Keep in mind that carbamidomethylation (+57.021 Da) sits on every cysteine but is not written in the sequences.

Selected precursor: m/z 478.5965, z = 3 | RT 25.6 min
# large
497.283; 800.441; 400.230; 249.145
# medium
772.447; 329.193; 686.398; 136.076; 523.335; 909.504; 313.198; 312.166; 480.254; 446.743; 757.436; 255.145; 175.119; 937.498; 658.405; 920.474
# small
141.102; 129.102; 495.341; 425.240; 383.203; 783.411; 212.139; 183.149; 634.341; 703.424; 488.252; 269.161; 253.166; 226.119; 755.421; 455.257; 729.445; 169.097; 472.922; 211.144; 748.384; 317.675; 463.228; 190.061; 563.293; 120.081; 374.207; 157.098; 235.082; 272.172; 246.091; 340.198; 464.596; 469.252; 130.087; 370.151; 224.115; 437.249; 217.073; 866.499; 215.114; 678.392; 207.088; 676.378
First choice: (+43.01)-LRPLYNHPAGPR
Reliability: secure
Error: -0.8 ppm; Backbone bonds with an ion: 10 of 11; Source protein: Mitochondrial pyruvate carrier 2 (MPC2, O95563); Position in protein: 28-39; Protein's organism: Homo sapiens; Order not shown by the fragments: P3-L4
Assignments:
497.28 y5
800.44 b6
400.23 y4
249.15 y5^2
772.45 a6
329.19 y3
686.40 b5
136.08 immonium Y
523.34 b4
909.50 a7
313.20 b2
312.17 y3-NH3
480.25 y5-NH3
255.15 y2-NH3
175.12 y1
937.50 b7
658.41 a5
920.47 b7-NH3
141.10 int PA-CO
129.10 a1
495.34 a4
383.20 y4-NH3
783.41 b6-NH3
183.15 int PL-CO
634.34 y6
488.25 int PLYN
253.17 b4-H2O^2
226.12 int PAG
169.10 int PA
472.92 p-NH3^3
211.14 int PL
748.38 y7
317.68 y6^2
374.21 int PLY
157.10 b1
272.17 y2
469.25 b7^2

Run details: The sample originates from Homo sapiens. Proteins were cut into peptides with trypsin. The peptide ions were fragmented by HCD.